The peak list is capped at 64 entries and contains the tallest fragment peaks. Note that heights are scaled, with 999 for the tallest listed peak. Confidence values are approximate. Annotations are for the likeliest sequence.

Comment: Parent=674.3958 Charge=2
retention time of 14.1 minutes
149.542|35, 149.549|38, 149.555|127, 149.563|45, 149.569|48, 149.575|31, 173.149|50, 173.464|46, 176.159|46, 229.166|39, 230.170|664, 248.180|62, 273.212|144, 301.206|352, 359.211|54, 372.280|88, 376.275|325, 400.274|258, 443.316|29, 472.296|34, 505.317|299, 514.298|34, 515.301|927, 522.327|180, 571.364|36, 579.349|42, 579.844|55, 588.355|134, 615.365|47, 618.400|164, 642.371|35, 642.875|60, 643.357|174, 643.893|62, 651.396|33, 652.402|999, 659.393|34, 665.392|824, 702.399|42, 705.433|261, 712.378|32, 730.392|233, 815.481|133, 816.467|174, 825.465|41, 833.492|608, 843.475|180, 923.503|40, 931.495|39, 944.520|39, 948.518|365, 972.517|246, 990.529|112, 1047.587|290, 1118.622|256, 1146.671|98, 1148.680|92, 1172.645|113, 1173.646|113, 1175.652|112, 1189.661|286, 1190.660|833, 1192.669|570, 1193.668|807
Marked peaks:
376.275: y1 +K[TMT6plex]
505.317: y2 +E
618.400: y3 +I
705.433: y4 +S
833.492: y5 +Q
948.518: y6 +D
1047.587: y7 +V
301.206: b1 +[TMT6plex]-A
400.274: b2 +V
515.301: b3 +D
643.357: b4 +Q
730.392: b5 +S
843.475: b6 +I
972.517: b7 +E
815.481: y5-H2O
816.467: y5-NH3
931.495: y6-NH3
712.378: b5-H2O
825.465: b6-H2O
273.212: a1
372.280: a2
615.365: a4
702.399: a5
944.520: a7
665.392: parent-H2O++
230.170: intact tag
Peptide: [TMT6plex]-AVDQSIEK[TMT6plex] [99%]
Mods: a TMT 6/10/11-plex tag on the N-terminus and a TMT 6/10/11-plex tag on K8 | Formula: C53[13C]8H104N12[15N]2O19 | Monoisotopic mass: 1346.7811 Da | Precursor error: -3.0 ppm | Share of listed intensity explained: 54% | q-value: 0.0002 | Source protein: COP9 signalosome complex subunit 5 (CTHT_0026970, G0S6V1) | Location: 3344-3351 | Organism: Chaetomium thermophilum | Neutral mass: 1346.777 Da

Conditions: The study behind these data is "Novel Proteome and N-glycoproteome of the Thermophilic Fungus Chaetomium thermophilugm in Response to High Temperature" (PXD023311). The sample was taken from Thermochaetoides thermophila. Sample conditions: strain: CGMCC 3.17990; material: mycelium; medium: CCM medium; time: 3 days growth; temperature: 30, 50 and 55 °C mixed in one TMT set; fraction: 10. The proteins were cleaved with trypsin. Which instrument and fragmentation? Q Exactive Plus and HCD.